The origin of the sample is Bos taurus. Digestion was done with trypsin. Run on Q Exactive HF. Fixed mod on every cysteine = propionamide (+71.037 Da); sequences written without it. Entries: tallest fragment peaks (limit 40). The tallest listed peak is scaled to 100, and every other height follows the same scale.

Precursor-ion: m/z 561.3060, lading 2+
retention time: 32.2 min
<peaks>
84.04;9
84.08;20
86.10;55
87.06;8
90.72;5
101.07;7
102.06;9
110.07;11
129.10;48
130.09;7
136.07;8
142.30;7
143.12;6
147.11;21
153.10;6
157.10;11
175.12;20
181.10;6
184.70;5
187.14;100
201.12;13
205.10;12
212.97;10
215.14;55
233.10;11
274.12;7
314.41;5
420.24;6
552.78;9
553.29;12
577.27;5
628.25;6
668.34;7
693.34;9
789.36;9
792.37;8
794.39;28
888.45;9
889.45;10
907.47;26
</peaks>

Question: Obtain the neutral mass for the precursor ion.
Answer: In daltons, 1120.597, from (m/z − 1.00728) × 2.

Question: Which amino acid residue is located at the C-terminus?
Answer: Residue: lysine (K).

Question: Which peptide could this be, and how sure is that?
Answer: TLLTDSATTAK
ID confidence: 99%
Alternatives: -

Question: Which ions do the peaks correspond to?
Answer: 84.08 = imm K-17 | 86.10 = imm L/I | 129.10 = y1-18 | 130.09 = y1-17 | 147.11 = y1 | 187.14 = a2 | 201.12 = y2-17 | 215.14 = b2 | 420.24 = y4 | 693.34 = y7 | 794.39 = y8 | 889.45 = y9-18 | 907.47 = y9